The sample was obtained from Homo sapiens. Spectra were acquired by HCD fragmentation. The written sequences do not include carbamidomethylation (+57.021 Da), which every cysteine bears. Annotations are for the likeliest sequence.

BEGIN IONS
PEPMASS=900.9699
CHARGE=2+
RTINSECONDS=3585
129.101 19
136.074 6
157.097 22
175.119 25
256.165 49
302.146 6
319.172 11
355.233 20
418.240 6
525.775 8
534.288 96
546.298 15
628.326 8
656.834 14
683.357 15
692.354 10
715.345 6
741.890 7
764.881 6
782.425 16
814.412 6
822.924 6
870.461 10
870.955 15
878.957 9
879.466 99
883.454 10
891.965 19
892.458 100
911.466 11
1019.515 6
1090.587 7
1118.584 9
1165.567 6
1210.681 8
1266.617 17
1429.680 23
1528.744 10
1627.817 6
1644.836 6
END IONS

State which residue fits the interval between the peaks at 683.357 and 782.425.
gap=99.068; residue=valine (V); residue mass=99.068

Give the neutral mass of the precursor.
Neutral mass = 2 × (m/z − 1.00728) = 1799.925 Da.

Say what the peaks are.
129.101 [a1] | 136.074 [imm(Y)] | 157.097 [b1] | 175.119 [y1] | 256.165 [b2] | 302.146 [y3-NH3] | 319.172 [y3] | 355.233 [b3] | 418.240 [y4] | 525.775 [y10-NH3^2+] | 534.288 [y10^2+] | 546.298 [y6] | 628.326 [b10^2+] | 656.834 [b11^2+] | 683.357 [y7] | 692.354 [b12^2+] | 715.345 [y13-NH3^2+] | 741.890 [b13^2+] | 764.881 [y14-NH3^2+] | 782.425 [y8] | 814.412 [y15-NH3^2+] | 822.924 [y15^2+] | 891.965 [p-H2O^2+] | 892.458 [p-NH3^2+] | 911.466 [y9] | 1019.515 [b8] | 1090.587 [a9] | 1118.584 [b9] | 1165.567 [y11-NH3] | 1266.617 [y12-NH3] | 1429.680 [y13-NH3] | 1528.744 [y14-NH3] | 1627.817 [y15-NH3] | 1644.836 [y15]

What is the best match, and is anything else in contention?
(carb)-IVVYTDREVHGAVGSR
Assignment confidence: 99%
Competing matches: none

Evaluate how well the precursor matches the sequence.
Since the calculated m/z is 900.9712, the error works out to -1.4 ppm.

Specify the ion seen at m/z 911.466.
What appears at m/z 911.466 is y9, namely the last 9 residues (EVHGAVGSR), charge 1+.

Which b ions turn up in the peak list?
b1, b2, b3, b8, b9, b10, b11, b12 and b13.